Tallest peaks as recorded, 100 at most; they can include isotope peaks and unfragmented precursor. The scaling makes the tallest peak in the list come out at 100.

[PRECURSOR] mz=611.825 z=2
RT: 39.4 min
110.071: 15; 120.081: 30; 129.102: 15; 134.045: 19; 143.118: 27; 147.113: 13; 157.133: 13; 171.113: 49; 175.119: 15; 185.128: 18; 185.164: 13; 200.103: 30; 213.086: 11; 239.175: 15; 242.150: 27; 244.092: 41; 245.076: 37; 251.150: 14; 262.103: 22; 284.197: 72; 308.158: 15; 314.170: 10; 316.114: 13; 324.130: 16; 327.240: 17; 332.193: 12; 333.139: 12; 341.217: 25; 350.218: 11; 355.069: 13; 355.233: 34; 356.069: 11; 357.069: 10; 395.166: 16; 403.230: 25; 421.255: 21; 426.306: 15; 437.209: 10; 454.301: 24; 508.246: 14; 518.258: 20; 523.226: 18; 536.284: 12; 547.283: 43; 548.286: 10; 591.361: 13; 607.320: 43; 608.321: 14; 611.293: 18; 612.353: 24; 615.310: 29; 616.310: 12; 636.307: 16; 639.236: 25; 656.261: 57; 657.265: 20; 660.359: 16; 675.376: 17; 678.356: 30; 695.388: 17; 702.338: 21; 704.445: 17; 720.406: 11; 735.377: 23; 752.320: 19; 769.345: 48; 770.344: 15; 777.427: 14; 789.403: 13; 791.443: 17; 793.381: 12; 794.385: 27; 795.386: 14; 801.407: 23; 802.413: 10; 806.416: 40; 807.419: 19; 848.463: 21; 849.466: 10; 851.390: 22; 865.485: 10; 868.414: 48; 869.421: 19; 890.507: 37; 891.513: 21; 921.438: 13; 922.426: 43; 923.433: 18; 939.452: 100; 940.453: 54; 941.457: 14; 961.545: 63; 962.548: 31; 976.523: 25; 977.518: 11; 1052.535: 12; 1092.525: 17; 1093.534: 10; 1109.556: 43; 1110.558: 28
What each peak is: [(134.05, "y1 +D"), (262.10, "y2 +Q"), (333.14, "y3 +A"), (656.26, "y6 +HGE"), (769.35, "y7 +I"), (868.41, "y8 +V"), (939.45, "y9 +A"), (1052.54, "y10 +I"), (1109.56, "y11 +G"), (171.11, "b2 +LG"), (284.20, "b3 +I"), (355.23, "b4 +A"), (454.30, "b5 +V"), (704.45, "b7 +IH"), (890.51, "b9 +GE"), (961.55, "b10 +A"), (244.09, "y2-H2O"), (245.08, "y2-NH3"), (316.11, "y3-NH3"), (639.24, "y6-NH3"), (752.32, "y7-NH3"), (851.39, "y8-NH3"), (921.44, "y9-H2O"), (922.43, "y9-NH3"), (518.26, "y10-NH3++"), (1092.53, "y11-NH3"), (143.12, "a2"), (327.24, "a4"), (426.31, "a5"), (157.13, "internal IA-CO"), (185.13, "internal IA"), (200.10, "internal AQ"), (242.15, "internal GIA"), (251.15, "internal IH"), (324.13, "internal HGE"), (341.22, "internal GIAV"), (350.22, "internal VIH"), (395.17, "internal HGEA"), (421.26, "internal AVIH"), (110.07, "imm. H"), (657.27, "y6 13C"), (770.34, "y7 13C"), (869.42, "y8 13C"), (891.51, "b9 13C"), (923.43, "y9-NH3 13C"), (940.45, "y9 13C"), (941.46, "y9 13C2"), (962.55, "b10 13C"), (1093.53, "y11-NH3 13C"), (1110.56, "y11 13C")]
Peptide candidates:
- LGIAVIHGEAQD 99%
Modifications: none; Formula: C53H87N15O18; Explained intensity: 61%; Protein's organism: Homo sapiens; Order not shown by the fragments: G8-E9

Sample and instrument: Organism: Homo sapiens. Tandem mass spectra were obtained by HCD.